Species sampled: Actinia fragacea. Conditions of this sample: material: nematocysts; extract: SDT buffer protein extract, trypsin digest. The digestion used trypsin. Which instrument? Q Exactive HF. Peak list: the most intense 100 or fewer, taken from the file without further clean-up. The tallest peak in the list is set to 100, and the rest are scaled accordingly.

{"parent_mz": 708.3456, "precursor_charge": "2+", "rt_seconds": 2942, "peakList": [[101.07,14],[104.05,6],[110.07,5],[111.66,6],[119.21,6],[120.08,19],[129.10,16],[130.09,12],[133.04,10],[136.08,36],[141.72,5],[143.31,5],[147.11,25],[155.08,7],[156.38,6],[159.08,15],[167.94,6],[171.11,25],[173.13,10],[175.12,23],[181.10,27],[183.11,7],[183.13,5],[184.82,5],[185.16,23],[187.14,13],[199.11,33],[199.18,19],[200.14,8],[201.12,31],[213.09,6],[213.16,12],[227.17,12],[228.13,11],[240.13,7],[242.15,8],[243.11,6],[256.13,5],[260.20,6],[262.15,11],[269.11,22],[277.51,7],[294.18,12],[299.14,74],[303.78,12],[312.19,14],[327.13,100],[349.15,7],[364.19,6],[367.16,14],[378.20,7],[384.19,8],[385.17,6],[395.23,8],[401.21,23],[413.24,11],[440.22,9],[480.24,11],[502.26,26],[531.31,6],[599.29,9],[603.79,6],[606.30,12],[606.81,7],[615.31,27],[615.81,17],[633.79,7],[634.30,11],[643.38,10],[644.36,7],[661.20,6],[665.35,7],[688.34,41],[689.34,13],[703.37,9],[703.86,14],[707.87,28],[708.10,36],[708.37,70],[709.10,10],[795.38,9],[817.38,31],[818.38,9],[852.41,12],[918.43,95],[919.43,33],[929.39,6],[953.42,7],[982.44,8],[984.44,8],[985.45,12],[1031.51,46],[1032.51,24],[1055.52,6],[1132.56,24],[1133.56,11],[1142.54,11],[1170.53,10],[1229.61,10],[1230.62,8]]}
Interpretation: ADPTLTEWTPER (confident)
Error: +2.7 ppm
Explained intensity: 36%
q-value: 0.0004
Protein match: Transient receptor potential cation channel subfamily M member-like 2 isoform X1 (LOC116299155, A0A6P8I6Q7)
Position in protein: 126-137
Observed mass: 1414.677 Da
Peptide ends: one end was not made by the enzyme
Order taken from the database: A1-D2, P10-E11
Peak annotations: 918.43 y7, 1031.51 y8, 688.34 y5, 919.43 y7 M+1, 817.38 y6, 615.31 y10^2, 502.26 y4, 1132.56 y9, 1032.51 y8 M+1, 175.12 y1, 401.21 y3, 615.81 y10^2 M+1, 159.08 a2, 312.19 internal PTL, 367.16 b4-H2O, 689.34 y5 M+1, 294.18 internal PTL-H2O, 606.30 y10-H2O^2, 413.24 internal PTLT, 1133.56 y9 M+1, 480.24 b5-H2O, 1229.61 y10, 818.38 y6 M+1, 599.29 b6, 384.19 y3-NH3, 606.81 y10-H2O^2 M+1, 385.17 b4, 256.13 a3